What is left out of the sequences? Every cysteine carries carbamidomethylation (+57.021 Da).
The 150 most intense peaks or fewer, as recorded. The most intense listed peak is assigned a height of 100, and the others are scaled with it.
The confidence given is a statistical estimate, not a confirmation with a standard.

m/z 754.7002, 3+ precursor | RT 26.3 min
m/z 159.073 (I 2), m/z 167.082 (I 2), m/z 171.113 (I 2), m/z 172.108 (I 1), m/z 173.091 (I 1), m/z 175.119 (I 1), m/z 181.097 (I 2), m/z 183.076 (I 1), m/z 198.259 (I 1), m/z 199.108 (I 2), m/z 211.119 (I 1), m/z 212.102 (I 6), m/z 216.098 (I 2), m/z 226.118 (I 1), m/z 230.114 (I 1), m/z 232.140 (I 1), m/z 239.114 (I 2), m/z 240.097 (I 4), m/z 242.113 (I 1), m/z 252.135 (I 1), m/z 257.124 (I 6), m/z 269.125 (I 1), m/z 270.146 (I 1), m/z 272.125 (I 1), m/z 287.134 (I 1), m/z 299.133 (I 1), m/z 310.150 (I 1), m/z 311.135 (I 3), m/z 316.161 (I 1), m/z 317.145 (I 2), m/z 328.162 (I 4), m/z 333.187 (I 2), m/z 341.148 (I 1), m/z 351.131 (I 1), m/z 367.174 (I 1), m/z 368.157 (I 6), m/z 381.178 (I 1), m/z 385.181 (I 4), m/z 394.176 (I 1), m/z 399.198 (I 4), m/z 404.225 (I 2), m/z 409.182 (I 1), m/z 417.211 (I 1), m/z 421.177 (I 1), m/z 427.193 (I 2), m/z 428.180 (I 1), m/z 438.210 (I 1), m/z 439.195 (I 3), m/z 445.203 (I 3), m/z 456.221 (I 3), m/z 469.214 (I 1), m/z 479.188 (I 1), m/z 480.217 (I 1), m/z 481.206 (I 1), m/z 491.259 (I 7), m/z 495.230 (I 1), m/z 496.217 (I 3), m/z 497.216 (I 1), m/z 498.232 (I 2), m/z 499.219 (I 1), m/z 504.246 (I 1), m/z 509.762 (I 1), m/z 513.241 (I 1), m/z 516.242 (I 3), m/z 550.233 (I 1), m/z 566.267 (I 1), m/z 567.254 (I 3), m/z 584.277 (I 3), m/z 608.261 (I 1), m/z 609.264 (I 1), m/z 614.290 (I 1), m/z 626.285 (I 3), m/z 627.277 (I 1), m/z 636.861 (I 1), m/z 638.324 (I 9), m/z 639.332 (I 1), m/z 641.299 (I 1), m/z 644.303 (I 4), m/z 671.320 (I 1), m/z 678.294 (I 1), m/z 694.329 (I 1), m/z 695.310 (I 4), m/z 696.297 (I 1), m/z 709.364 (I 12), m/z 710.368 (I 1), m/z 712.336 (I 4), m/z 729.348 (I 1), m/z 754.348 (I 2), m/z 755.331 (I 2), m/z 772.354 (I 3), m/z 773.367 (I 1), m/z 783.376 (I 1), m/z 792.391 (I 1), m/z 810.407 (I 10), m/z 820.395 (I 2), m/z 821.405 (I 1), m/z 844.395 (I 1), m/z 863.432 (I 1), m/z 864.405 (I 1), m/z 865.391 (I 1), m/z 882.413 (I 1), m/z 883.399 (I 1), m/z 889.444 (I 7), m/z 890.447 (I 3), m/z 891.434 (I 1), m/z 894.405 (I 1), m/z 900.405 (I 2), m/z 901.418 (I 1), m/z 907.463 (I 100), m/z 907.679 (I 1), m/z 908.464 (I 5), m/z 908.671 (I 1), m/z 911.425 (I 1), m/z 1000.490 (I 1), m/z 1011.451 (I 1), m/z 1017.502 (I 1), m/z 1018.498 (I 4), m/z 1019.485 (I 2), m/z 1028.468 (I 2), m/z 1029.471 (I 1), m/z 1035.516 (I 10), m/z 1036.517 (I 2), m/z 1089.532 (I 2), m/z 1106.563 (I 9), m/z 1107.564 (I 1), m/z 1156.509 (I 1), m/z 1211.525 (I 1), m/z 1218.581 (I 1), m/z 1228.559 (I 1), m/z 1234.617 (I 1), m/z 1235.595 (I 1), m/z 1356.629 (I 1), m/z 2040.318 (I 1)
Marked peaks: 175.119 y1, 232.140 y2, 333.187 y3, 404.225 y4, 491.259 y5, 638.324 y6, 709.364 y7, 810.407 y8, 907.463 y9, 1035.516 y10, 1106.563 y11, 1234.617 y12, 159.073 b2, 230.114 b3, 317.145 b4, 445.203 b5, 516.242 b6, 644.303 b7, 772.354 b8, 900.405 b9, 1028.468 b10, 316.161 y3-NH3, 792.391 y8-H2O, 889.444 y9-H2O, 1017.502 y10-H2O, 1018.498 y10-NH3, 1089.532 y11-NH3, 212.102 b3-H2O, 299.133 b4-H2O, 427.193 b5-H2O, 428.180 b5-NH3, 498.232 b6-H2O, 499.219 b6-NH3, 626.285 b7-H2O, 627.277 b7-NH3, 882.413 b9-H2O, 883.399 b9-NH3, 1011.451 b10-NH3, 417.211 a5, 171.113 int. PT-CO, 173.091 int. TA, 181.097 int. PT-H2O, 199.108 int. PT, 216.098 int. SQ, 226.118 int. QP, 252.135 int. PTA-H2O, 257.124 int. QQ, 269.125 int. ASQ-H2O, 270.146 int. PTA, 287.134 int. ASQ, 328.162 int. QAQ, 385.181 int. QQQ, 456.221 int. QAQQ, 504.246 int. PTAFS, 513.241 int. QQQQ, 639.332 y6 13C, 710.368 y7 13C, 890.447 y9-H2O 13C, 908.464 y9 13C, 1029.471 b10 13C, 1036.517 y10 13C, 1107.564 y11 13C
Assignment: GTASQAQQQQQAQPTAFSATGR (99%)
Modified residues: none
Formula: C92H148N32O35
Precursor mass error: +0.1 ppm
Protein: Myosin class II heavy chain (SMACR_05260, A0A8S8ZPH4)
Protein's organism: Sordaria macrospora
Precursor neutral mass: 2261.079 Da
Stretches of unproven order: G1-T2

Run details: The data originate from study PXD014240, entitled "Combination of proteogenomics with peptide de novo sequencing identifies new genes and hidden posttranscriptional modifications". Taxonomy: Sordaria macrospora. Sample details: strain: R19027 (wild type); genotype: wild type; genome: PRJNA391581; material: mycelium; time: 7 days; medium: BMM liquid medium; method: trypsin digestion, pH 8. Digestion was done with trypsin.